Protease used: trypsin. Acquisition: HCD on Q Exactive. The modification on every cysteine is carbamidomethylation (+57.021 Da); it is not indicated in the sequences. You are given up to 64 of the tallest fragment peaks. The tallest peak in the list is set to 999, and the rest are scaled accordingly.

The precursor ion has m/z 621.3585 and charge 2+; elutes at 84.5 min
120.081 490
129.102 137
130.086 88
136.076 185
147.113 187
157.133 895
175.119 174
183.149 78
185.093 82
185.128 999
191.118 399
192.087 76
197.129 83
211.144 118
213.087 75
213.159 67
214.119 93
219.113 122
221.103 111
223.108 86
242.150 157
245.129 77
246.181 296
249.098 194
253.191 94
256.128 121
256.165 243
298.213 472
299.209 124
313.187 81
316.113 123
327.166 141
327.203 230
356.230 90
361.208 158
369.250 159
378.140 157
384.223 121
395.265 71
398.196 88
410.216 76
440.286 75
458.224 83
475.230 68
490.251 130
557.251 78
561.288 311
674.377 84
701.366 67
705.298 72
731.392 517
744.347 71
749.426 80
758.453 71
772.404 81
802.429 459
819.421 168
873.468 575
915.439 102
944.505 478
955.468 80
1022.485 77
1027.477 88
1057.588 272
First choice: AILAAAGIAEN(+0.98)VK (0.99)
Modifications: deamidation on N11 | Theoretical neutral mass: 1240.7027 Da | Precursor error: -0.2 ppm | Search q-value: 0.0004 | Neutral mass: 1240.702 Da | Order not shown by the fragments: A1-I2
Fragment matches: 129.102 -> y1-H2O | 130.086 -> y1-NH3 | 147.113 -> y1 | 157.133 -> a2 | 185.128 -> b2 | 214.119 -> internal AAA | 242.150 -> internal AGI | 246.181 -> y2 | 256.165 -> internal LAA | 298.213 -> b3 | 313.187 -> internal AAGI | 316.113 -> internal AEN(+0.98) | 327.203 -> internal LAAA | 361.208 -> y3 | 369.250 -> b4 | 440.286 -> b5 | 490.251 -> y4 | 561.288 -> y5 | 674.377 -> y6 | 731.392 -> y7 | 802.429 -> y8 | 873.468 -> y9 | 944.505 -> y10 | 1057.588 -> y11